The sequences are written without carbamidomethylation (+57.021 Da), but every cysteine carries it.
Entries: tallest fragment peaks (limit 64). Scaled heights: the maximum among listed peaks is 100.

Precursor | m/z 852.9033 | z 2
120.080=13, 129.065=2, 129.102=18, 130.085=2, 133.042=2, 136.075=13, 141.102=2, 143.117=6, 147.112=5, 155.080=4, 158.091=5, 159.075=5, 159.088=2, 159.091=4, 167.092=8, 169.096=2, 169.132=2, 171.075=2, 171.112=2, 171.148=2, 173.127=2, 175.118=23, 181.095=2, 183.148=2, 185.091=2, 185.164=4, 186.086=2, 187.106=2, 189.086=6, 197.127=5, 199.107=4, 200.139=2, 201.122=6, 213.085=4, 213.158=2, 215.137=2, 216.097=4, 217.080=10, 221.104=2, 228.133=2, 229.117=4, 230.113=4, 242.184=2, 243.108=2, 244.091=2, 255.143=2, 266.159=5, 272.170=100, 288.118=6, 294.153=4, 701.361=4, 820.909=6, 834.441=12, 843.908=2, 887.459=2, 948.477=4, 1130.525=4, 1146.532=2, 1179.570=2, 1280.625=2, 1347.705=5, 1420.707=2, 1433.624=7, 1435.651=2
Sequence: SEASSIDQWWKDPR, confident, 99%
PTMs: none
Chemical formula: C75H109N21O25
Matched intensity: 53%
Protein: Uncharacterized protein (PTTT1_LOCUS15895, A0A8J9S2X2)
Protein positions: 58-71
Taxon: Phaeodactylum tricornutum
Measured neutral mass: 1703.792 Da
Stretches of unproven order: S1-E2, S4-I6, D7-W9, W10-D12
Assigned peaks:
120.080=13 (none), 129.065=2 (none), 129.102=18 (none), 130.085=2 (none), 133.042=2 (none), 136.075=13 (none), 141.102=2 (none), 143.117=6 (none), 147.112=5 (none), 155.080=4 (none), 158.091=5 (y1-NH3), 159.075=5 (int AS), 159.088=2 (none), 159.091=4 (Imm-W), 167.092=8 (none), 169.096=2 (none), 169.132=2 (none), 171.075=2 (none), 171.112=2 (none), 171.148=2 (none), 173.127=2 (int SI-CO), 175.118=23 (y1), 181.095=2 (none), 183.148=2 (none), 185.091=2 (int DP-CO), 185.164=4 (none), 186.086=2 (none), 187.106=2 (none), 189.086=6 (a2), 197.127=5 (none), 199.107=4 (none), 200.139=2 (none), 201.122=6 (int SI), 213.085=4 (int DP), 213.158=2 (none), 215.137=2 (none), 216.097=4 (int DQ-CO), 217.080=10 (b2), 221.104=2 (none), 228.133=2 (none), 229.117=4 (int ID), 230.113=4 (none), 242.184=2 (none), 243.108=2 (none), 244.091=2 (int DQ), 255.143=2 (y2-NH3), 266.159=5 (none), 272.170=100 (y2), 288.118=6 (b3), 294.153=4 (none), 701.361=4 (y5), 820.909=6 (none), 834.441=12 (none), 843.908=2 (none), 887.459=2 (none), 948.477=4 (none), 1130.525=4 (y8), 1146.532=2 (none), 1179.570=2 (none), 1280.625=2 (none), 1347.705=5 (none), 1420.707=2 (none), 1433.624=7 (b12), 1435.651=2 (none)

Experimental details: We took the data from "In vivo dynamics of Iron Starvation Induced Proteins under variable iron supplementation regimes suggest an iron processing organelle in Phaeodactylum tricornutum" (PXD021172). Derived from Phaeodactylum tricornutum. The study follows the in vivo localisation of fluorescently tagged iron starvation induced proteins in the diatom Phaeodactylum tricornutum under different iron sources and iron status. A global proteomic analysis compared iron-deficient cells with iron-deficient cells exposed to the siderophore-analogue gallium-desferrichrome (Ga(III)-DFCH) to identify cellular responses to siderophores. Cleavage enzyme: trypsin. The instrument was Q Exactive Plus.